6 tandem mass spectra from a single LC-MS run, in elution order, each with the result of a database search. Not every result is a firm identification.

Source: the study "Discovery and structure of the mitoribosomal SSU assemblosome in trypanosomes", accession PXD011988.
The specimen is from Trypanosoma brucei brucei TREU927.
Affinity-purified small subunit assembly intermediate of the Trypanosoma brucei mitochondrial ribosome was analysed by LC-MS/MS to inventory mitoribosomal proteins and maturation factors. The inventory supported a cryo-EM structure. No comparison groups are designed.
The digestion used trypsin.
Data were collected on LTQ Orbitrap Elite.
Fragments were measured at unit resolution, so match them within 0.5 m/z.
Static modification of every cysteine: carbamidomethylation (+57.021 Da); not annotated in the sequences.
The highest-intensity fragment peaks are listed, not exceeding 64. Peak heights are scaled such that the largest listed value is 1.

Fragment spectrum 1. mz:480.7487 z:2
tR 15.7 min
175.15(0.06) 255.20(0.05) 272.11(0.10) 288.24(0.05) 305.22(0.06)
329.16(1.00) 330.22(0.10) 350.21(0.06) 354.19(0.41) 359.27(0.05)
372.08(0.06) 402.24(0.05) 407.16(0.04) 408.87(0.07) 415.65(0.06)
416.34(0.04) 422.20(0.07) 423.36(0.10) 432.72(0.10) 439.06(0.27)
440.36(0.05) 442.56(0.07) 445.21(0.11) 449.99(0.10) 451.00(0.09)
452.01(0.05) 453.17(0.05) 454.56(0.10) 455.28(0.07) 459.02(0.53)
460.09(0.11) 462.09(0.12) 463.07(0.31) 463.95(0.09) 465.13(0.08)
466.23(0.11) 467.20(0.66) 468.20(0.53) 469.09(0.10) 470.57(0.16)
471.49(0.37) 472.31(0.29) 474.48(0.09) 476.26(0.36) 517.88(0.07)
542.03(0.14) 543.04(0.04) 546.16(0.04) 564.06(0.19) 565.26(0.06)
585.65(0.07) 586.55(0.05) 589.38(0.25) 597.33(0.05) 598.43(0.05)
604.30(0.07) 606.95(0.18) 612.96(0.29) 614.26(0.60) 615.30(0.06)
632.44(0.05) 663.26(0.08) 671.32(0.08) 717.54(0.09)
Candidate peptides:
1. ENQIFGPR (high, 98%)
Chemical formula: C42H65N13O13 | Intensity explained: 42% | Organism: Trypanosoma brucei | Residues whose order the peaks leave open: E1-N2
Interpreted peaks: 175.15 -> y1, 255.20 -> y2-NH3, 272.11 -> y2, 329.16 -> y3, 354.19 -> b3-H2O, 372.08 -> b3, 467.20 -> b4-H2O, 471.49 -> precursor-H2O²⁺, 476.26 -> y4, 589.38 -> y5, 614.26 -> b5-H2O, 632.44 -> b5, 671.32 -> b6-H2O, 717.54 -> y6

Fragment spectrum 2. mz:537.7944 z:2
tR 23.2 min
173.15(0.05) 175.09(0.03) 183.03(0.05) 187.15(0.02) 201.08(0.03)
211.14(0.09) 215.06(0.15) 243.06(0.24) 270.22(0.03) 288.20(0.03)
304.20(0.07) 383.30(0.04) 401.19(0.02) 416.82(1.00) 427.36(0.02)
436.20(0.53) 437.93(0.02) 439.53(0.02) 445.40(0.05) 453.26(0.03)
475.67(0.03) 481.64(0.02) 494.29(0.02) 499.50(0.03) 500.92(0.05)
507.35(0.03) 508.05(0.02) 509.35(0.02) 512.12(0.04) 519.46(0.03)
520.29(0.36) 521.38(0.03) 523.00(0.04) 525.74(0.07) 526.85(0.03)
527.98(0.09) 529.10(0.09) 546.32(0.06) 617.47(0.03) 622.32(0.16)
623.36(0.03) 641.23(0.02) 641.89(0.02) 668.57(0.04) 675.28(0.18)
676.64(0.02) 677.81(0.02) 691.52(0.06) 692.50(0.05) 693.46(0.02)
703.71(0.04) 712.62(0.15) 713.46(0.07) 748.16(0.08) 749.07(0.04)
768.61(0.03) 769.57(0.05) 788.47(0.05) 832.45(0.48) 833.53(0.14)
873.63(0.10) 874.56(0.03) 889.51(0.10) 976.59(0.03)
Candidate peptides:
1. LEPIPSYAGK (low, 55%)
2. anything else (low, 45%)
Interpreted peaks: 187.15 -> y2-NH3, 215.06 -> a2, 243.06 -> b2, 416.82 -> y8²⁺, 453.26 -> b4, 507.35 -> y5-H2O, 529.10 -> precursor-H2O²⁺, 622.32 -> y6, 623.36 -> y6 M+1, 832.45 -> y8, 833.53 -> y8 M+1

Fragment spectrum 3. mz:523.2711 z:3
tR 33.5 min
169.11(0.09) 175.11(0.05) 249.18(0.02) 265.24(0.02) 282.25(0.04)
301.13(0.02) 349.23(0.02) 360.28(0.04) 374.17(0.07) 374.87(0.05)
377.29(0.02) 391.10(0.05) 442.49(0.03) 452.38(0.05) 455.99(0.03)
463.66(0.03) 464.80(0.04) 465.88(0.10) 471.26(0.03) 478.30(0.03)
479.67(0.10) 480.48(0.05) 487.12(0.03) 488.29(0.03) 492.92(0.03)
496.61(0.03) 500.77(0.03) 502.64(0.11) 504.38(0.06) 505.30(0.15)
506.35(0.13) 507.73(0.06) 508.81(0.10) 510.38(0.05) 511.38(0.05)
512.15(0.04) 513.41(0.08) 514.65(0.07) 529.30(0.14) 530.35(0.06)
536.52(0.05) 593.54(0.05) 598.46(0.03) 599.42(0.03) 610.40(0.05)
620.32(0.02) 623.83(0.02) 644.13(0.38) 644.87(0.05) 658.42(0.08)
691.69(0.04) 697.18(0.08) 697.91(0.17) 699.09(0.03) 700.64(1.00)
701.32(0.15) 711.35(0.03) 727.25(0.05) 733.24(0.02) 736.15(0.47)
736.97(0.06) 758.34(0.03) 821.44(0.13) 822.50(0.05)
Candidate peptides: unidentified

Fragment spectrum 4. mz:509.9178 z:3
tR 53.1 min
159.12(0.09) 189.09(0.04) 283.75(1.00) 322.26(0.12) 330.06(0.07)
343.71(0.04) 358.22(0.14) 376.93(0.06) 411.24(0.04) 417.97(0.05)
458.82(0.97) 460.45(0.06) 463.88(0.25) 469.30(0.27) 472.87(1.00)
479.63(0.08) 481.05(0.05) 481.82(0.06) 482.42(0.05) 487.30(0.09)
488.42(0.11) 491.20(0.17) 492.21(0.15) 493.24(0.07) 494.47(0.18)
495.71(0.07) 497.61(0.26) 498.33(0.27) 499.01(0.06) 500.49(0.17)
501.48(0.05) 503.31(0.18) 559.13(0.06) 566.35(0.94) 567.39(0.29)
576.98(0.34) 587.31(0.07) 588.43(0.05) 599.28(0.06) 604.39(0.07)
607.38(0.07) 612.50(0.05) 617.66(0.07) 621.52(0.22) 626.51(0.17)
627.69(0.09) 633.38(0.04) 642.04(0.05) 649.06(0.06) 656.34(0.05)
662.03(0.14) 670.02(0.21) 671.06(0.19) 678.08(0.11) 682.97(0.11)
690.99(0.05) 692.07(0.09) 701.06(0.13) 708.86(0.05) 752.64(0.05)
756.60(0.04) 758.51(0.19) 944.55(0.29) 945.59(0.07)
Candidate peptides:
1. EFVERDWPFFR (fairly high, 90%)
Chemical formula: C74H98N18O18 | Intensity explained: 46% | Organism: Trypanosoma brucei | Residues whose order the peaks leave open: E1-F2, E4-D6, F10-R11
Interpreted peaks: 159.12 -> immonium W, 283.75 -> y4²⁺, 322.26 -> y2, 358.22 -> b3-H2O, 376.93 -> y5²⁺, 469.30 -> y3, 472.87 -> b7-H2O²⁺, 481.82 -> b7²⁺, 487.30 -> b4-H2O, 566.35 -> y4, 567.39 -> y4 M+1, 576.98 -> y8²⁺, 626.51 -> y9²⁺, 944.55 -> b7-H2O, 945.59 -> b7-H2O M+1

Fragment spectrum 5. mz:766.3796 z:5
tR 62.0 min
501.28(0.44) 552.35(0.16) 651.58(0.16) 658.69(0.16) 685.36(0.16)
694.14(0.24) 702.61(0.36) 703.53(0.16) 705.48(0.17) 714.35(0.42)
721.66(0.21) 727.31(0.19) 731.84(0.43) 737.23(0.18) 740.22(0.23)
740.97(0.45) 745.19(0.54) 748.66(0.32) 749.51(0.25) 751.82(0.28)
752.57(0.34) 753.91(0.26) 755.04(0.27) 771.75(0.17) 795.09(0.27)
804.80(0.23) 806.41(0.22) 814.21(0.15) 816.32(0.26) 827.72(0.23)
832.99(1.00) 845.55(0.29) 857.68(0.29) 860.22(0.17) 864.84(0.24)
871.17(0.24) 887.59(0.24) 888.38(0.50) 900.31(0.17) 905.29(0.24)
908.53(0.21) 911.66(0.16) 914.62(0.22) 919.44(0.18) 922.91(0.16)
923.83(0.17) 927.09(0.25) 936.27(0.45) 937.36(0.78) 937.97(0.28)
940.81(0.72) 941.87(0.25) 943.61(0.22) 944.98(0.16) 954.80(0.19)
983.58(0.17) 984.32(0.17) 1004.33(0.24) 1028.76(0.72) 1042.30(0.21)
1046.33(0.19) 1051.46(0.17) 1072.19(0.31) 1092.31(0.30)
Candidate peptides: no confident match

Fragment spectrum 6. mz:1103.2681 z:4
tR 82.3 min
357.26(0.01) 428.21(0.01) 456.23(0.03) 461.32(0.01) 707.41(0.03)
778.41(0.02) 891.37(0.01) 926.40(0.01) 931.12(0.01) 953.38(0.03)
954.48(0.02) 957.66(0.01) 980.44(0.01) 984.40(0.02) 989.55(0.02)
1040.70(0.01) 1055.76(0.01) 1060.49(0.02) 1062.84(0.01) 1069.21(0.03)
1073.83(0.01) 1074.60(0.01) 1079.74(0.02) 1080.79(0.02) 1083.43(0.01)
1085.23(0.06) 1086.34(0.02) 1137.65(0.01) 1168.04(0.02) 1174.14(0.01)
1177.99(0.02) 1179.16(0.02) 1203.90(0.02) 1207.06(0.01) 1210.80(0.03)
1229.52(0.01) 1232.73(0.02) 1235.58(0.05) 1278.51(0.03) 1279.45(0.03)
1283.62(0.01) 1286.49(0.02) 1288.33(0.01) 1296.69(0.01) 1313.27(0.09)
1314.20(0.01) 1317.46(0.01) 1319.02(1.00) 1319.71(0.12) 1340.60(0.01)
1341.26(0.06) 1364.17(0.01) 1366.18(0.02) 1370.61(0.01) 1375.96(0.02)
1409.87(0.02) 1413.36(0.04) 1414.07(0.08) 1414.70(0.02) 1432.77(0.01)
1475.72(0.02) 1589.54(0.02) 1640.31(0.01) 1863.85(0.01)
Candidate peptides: unidentified